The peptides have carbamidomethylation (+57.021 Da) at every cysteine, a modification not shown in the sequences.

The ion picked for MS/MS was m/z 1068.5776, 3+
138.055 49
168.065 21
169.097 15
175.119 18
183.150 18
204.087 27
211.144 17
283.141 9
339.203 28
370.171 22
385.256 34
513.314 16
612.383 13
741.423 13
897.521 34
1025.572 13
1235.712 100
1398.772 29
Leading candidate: SQSAADQLLIAPANSPLQYPLQGVEVQPLR (highly likely)
Modified residues: none
Monoisotopic mass: 3202.6986 Da
Bonds covered: 9 of 29
Protein match: Beta-1,4-N-acetyl-galactosaminyltransferase 1 (B4GALNT1, A0A3Q2GXU4)
Residues: 170-199
Neutral mass: 3202.711 Da
Fragment annotation:
- 169.097: int(AP)
- 175.119: y1
- 183.150: int(PL-CO)
- 211.144: int(PL)
- 283.141: int(PAN)
- 339.203: int(PLQ)
- 370.171: int(PANS)
- 385.256: y3
- 513.314: y4
- 612.383: y5
- 741.423: y6
- 897.521: y8
- 1025.572: y9
- 1235.712: y11
- 1398.772: y12

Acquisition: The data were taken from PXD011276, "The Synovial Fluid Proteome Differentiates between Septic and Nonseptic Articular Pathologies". This one is from Equus caballus. Conditions of this sample: material: synovial fluid; health: osteochondrosis; extract: ProteoMiner low-abundance protein enrichment, on-bead tryptic digest. The peptides result from digestion with trypsin. The mass spectrometer was Q Exactive.